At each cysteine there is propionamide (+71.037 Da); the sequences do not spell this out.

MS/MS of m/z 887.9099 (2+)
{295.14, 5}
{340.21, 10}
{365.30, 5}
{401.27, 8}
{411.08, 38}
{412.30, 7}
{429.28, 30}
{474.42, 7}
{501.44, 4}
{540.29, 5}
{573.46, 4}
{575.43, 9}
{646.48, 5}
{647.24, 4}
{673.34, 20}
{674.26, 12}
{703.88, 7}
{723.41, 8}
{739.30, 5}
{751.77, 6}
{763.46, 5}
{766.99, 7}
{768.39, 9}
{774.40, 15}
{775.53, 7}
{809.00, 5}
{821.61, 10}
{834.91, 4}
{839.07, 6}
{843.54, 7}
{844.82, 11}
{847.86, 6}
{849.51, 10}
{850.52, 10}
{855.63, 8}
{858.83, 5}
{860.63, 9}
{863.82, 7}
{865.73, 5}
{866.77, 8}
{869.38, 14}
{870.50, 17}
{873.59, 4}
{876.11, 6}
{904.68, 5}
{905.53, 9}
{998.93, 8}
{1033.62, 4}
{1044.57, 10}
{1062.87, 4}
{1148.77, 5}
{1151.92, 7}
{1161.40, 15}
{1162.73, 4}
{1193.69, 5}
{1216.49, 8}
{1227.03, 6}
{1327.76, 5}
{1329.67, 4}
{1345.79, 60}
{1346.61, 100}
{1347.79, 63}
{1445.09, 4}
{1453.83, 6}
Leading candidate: LFPAPSEKSHEETDST (0.40) or none of these (0.60)
Measured neutral mass: 1773.805 Da
Marked peaks:
mz,ion
340.21,b3-H2O
401.27,a4
411.08,b4-H2O
429.28,b4
870.50,b8
905.53,y8
1033.62,y9
1329.67,y12-NH3
1346.61,y12
1347.79,y12 isotope
1453.83,b13

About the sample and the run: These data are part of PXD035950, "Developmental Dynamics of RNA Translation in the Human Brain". This sample is of Homo sapiens origin. Sample conditions: material: neurons. Peptides were produced with trypsin as the protease. Instrument: LTQ Orbitrap Velos; fragmentation: CID. Fragment masses are of low resolution, good to about 0.5 m/z.